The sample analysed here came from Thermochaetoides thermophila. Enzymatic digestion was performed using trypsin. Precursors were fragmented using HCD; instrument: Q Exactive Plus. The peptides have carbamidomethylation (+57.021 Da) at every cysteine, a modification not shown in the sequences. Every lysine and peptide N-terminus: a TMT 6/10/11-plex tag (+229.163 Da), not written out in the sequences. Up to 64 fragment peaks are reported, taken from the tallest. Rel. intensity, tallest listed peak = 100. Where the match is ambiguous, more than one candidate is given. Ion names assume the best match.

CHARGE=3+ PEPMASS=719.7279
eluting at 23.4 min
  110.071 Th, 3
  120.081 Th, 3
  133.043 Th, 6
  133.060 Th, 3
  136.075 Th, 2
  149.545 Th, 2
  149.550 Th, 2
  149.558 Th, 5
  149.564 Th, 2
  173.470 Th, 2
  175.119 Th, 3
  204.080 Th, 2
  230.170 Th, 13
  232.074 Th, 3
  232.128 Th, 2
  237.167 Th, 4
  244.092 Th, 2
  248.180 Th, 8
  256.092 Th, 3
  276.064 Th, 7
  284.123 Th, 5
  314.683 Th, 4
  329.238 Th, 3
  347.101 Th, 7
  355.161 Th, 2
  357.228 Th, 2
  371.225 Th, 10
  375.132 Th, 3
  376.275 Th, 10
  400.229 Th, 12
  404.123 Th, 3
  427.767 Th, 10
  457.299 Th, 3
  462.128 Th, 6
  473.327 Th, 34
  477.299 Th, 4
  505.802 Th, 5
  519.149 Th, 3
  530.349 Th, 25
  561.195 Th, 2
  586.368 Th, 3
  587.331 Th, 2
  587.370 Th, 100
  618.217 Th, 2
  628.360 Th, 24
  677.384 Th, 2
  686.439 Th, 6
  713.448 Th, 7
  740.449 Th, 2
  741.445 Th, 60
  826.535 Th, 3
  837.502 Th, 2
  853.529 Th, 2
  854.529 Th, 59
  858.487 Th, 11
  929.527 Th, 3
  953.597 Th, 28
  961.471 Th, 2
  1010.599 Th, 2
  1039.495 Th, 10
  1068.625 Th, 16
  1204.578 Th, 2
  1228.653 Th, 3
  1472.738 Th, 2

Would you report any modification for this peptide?
Yes. Modification(s): deamidation on N11.

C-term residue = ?
K (lysine).

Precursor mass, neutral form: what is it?
2156.162 Da [(m/z − 1.00728) × 3].

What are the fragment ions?
mz,ion
376.275,y1 +K
473.327,y2 +P
237.167,y2^2
530.349,y3 +G
587.370,y4 +G
686.439,y5 +V
858.487,y7 +N(deam)G
929.527,y8 +A
1204.578,y10 +DC
329.238,b1 +V
457.299,b2 +Q
628.360,b4 +GN
741.445,b5 +L
854.529,b6 +I
953.597,b7 +V
1068.625,b8 +D
1228.653,b9 +C
837.502,b6-NH3
713.448,a5
826.535,a6
204.080,int. CA-CO
232.074,int. CA
244.092,int. AN(deam)G
276.064,int. DC
347.101,int. DCA
375.132,int. VDC
404.123,int. CAN(deam)G
462.128,int. DCAN(deam)
133.043,imm(C(cam))
230.170,tag ion

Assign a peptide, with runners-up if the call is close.
VQGNLIVDCAN(deam)GVGGPK - probable, 95%

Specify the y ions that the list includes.
y1, y2, y3, y4, y5, y7, y8 and y10.

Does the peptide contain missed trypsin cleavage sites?
The peptide contains none.

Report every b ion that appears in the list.
b1, b2, b4, b5, b6, b7, b8 and b9.

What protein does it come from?
Phosphoacetylglucosamine mutase (CTHT_0052760, G0SDR9, Chaetomium thermophilum), residues 210 to 226.